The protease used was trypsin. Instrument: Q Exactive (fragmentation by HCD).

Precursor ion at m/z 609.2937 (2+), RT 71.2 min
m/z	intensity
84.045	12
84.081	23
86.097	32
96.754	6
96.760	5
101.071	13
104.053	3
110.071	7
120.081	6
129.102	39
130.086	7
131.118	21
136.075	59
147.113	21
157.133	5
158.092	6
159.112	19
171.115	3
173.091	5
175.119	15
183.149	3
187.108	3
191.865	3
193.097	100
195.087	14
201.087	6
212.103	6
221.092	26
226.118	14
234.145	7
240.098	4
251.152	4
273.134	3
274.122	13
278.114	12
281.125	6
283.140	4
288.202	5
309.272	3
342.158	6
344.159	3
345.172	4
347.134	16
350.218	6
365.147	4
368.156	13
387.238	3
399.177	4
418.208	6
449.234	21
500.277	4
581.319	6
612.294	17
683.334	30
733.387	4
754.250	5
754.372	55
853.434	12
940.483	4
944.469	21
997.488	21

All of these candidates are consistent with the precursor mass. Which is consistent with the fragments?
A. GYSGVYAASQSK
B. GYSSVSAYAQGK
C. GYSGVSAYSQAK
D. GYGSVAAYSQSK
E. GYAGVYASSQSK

GYGSVAAYSQSK, choice D. Looking at matched b and y ions, we get 8 for A, 3 for B, 6 for C, 12 for D and 5 for E.

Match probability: 99%
Fragment matches:
  147.113 y1+
  234.145 y2+
  449.234 y4+
  612.294 y5+
  683.334 y6+
  754.372 y7+
  853.434 y8+
  940.483 y9+
  997.488 y10+
  221.092 b2+
  278.114 b3+
  365.147 b4+
  129.102 y1-H2O+
  130.086 y1-NH3+
  345.172 y3-NH3+
  347.134 b4-H2O+
  193.097 a2+
  159.112 internal-SV-CO
  187.108 internal-SV
  84.045 Imm-Q-NH3
  84.081 Imm-K-NH3
  101.071 Imm-Q
  136.075 Imm-Y